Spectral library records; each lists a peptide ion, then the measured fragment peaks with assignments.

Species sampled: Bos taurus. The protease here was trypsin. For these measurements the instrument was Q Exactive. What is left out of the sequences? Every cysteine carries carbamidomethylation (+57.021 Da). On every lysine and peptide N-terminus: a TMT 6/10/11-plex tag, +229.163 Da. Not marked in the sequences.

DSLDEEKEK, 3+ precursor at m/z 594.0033
110.071	340
136.076	235
173.149	69
175.119	117
175.156	69
188.160	89
230.170	999 [whole tag]
248.181	277
285.010	130
299.062	59
329.238	72
345.197	176 [b1]
355.071	140
376.276	277 [y1]
431.790	111 [y3^2+]
432.229	73 [b2]
473.331	94
481.188	72
494.693	56
496.312	117 [y4^2+]
505.319	132 [y2]
560.835	308 [y5^2+]
571.285	67
588.004	98 [parent-18^3+]
588.335	118 [parent-18^3+ 13C]
660.341	310 [b4]
702.867	65 [b8^2+]
711.873	59
712.373	64
718.408	153 [y8^2+]
775.915	123
789.381	64 [b5]
802.921	95
811.439	250
811.940	695
918.419	60 [b6]
1465.745	95
1466.730	73
1469.745	67
1471.758	68
Match confidence: high, 99%